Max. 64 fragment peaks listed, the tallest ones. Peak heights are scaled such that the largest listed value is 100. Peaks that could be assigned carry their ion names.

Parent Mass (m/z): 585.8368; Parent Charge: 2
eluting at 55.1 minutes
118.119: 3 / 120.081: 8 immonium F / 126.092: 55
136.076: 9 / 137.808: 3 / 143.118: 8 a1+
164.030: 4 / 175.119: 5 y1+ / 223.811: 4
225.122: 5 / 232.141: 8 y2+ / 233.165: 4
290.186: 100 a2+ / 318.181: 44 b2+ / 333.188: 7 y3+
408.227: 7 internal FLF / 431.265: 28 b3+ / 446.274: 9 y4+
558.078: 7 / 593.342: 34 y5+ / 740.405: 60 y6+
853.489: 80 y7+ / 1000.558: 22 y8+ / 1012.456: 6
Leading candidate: [Acetyl]-KFLFFLTGR
Confidence in the match: 98%
Modified residues: acetylation on the N-terminus
Formula: C59H87N13O12
Calculated monoisotopic mass: 1169.6597 Da
Precursor mass error: -0.6 ppm
Protein: Probable E3 ubiquitin-protein ligase HERC6 (HERC6, Q8IVU3)
Residues: 945-953
Protein's organism: Homo sapiens
Measured neutral mass: 1169.659 Da
Order not fixed by the main ion series: none

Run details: Organism of origin: Homo sapiens. Proteolysis was carried out with trypsin. Fragmentation | HCD.